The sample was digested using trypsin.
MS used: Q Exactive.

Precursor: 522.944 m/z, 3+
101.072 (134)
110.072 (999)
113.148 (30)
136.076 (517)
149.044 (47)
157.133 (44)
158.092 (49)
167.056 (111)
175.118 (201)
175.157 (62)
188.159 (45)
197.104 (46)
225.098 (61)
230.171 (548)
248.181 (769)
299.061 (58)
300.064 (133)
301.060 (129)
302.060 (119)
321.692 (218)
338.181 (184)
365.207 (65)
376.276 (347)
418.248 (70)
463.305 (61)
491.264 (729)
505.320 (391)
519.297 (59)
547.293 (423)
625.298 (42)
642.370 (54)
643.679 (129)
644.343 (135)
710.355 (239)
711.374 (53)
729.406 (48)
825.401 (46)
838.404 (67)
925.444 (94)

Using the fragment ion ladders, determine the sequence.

Precursor record: m/z 522.944 | charge 3+ | neutral mass 1565.810 Da.

For the y series, read from the C-terminus and start from water plus a proton (19.018):
y1 376.276: +357.258 = K(+229.16)
y2 505.320: +129.044 = E
y3 642.370: +137.050 = H
y4 729.406: +87.036 = S
Last y -> MH+ (whole peptide): 837.41 = a gap that this step does not resolve

b ions read from the N-terminal end; the starting point is a proton (1.007):
b2 418.248: +417.241 = a gap consistent with G + M, or S + T, after taking off the terminal +229.16
b3 547.293: +129.045 = E
b4 710.355: +163.062 = Y
b5 838.404: +128.049 = Q
b6 925.444: +87.040 = S
The gap from the last b ion to the whole peptide (MH+, less water) is 623.36, which corresponds to a gap that this step does not resolve

What the steps support is <gap 417.241>EYQSHEK[TMT6plex]; they leave the rest open.

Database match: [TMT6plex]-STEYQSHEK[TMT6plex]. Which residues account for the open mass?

417.241 = [TMT6plex]-ST (calculated 417.243)
The whole peptide comes to 1565.809 Da, against 1565.810 measured.

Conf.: confident, 99%
Explained peaks: 101.07 [imm Q], 110.07 [imm H], 136.08 [imm Y], 197.10 [SH-CO internal], 225.10 [SH internal], 230.17 [cleaved tag], 321.69 [y3^2], 365.21 [y4^2], 376.28 [y1], 418.25 [b2], 505.32 [y2], 519.30 [a3], 547.29 [b3], 642.37 [y3], 710.36 [b4], 729.41 [y4], 838.40 [b5], 925.44 [b6]